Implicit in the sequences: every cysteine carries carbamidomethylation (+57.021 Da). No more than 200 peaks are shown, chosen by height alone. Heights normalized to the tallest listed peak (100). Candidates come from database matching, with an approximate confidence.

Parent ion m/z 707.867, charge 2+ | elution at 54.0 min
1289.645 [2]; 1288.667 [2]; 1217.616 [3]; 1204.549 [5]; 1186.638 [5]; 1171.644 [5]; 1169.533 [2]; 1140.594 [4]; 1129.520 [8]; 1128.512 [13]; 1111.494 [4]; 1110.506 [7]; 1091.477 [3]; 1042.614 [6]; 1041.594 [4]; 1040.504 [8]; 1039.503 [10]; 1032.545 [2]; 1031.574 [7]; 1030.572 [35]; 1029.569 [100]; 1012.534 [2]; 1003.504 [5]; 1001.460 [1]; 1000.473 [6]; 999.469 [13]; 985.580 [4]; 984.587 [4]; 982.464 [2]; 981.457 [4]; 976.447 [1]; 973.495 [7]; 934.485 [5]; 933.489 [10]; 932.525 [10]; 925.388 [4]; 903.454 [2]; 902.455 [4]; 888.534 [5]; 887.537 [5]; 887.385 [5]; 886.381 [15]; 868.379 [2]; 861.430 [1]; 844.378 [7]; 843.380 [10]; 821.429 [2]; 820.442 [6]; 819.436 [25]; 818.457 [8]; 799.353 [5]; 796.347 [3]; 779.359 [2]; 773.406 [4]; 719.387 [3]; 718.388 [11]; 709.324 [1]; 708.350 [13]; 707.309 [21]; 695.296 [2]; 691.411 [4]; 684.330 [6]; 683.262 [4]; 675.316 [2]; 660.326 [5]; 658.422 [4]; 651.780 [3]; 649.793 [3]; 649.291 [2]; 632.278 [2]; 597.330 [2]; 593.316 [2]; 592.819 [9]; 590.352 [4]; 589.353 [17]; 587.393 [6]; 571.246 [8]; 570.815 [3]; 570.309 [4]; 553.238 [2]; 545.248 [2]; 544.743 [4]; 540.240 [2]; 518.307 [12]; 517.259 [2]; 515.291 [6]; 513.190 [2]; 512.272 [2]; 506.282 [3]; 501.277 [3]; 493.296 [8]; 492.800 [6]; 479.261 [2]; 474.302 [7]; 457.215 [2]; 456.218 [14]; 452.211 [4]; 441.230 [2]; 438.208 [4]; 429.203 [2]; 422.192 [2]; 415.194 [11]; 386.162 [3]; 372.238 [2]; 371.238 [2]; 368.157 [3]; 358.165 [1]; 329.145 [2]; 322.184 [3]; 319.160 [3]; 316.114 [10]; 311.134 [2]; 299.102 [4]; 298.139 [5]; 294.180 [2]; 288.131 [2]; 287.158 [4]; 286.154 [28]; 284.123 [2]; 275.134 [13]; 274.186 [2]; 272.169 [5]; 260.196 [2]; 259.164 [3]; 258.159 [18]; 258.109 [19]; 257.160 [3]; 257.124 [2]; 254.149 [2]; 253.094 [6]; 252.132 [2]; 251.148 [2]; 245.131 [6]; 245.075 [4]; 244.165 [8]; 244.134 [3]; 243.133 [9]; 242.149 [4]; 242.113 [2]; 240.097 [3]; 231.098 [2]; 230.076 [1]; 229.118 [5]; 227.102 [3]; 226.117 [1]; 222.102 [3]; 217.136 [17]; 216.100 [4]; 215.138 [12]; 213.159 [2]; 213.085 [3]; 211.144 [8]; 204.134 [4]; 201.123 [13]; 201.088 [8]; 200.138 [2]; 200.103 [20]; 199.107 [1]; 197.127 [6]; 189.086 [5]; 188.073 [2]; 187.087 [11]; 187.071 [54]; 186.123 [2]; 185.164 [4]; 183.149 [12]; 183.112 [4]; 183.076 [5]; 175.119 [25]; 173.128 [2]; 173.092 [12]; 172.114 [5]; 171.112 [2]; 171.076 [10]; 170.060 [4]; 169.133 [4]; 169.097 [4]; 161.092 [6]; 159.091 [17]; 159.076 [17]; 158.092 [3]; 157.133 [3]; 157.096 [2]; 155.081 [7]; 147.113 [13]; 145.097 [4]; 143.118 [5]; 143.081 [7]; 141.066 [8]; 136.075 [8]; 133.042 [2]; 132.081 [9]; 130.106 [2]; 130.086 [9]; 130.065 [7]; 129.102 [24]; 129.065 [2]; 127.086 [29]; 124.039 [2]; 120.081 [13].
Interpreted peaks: y_1 175.119 | y_2 274.186 | y_4 518.307 | y_5 589.353 | y_6 718.388 | y_7 819.436 | y_8 932.525 | y_9 1029.569 | y_9²⁺ 515.291 | b_2 187.071 | b_3 258.109 | b_4 386.162 | y_1-NH3 158.092 | y_2-NH3 257.160 | y_4-NH3 501.277 | y_9-NH3 1012.534 | y_9-H2O²⁺ 506.282 | y_10-NH3 1140.594 | y_10-H2O²⁺ 570.309 | b_3-H2O 240.097 | b_4-H2O 368.157 | a_2 159.076 | EAP internal 298.139 | EAQ-H2O internal 311.134 | EAQ internal 329.145 | PLTEA internal 512.272 | immonium F 120.081 | b_2 iso1 188.073 | y_10-H2O²⁺ iso1 570.815 | y_5 iso1 590.352 | y_6 iso1 719.387 | y_7 iso1 820.442 | y_9 iso1 1030.572 | y_9 iso2 1031.574
Putative peptide: GEAQPLTEAPFVR
Confidence: 99%
Modified residues: none
Monoisotopic mass: 1413.7252 Da
Matched intensity: 31%
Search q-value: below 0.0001
From protein: Cancer-associated gene 1 protein homolog (Cage1, Q5IR70)
Location: 178-190
Stretches of unproven order: G1-E2, P10-F11
Likely co-fragmented peptide: VWELSDIDHDGK, charge 2, m/z 707.33; its peaks: y_1 147.113 | y_2 204.134 | b_2 286.154 | y_3 319.160 | b_3 415.194 | y_4 456.218 | y_5 571.246 | y_6 684.330 | y_7 799.353 | y_9 999.469 | y_10 1128.512

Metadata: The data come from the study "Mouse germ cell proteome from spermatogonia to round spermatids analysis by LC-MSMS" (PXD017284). Source organism: Mus musculus. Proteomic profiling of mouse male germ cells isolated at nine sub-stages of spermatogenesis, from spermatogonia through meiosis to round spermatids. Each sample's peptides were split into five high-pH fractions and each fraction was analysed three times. Recorded for this sample: material: male germ cells; time: round spermatids; fraction: fraction 1. Protease used: trypsin. Fragmentation: HCD; instrument: Q Exactive HF.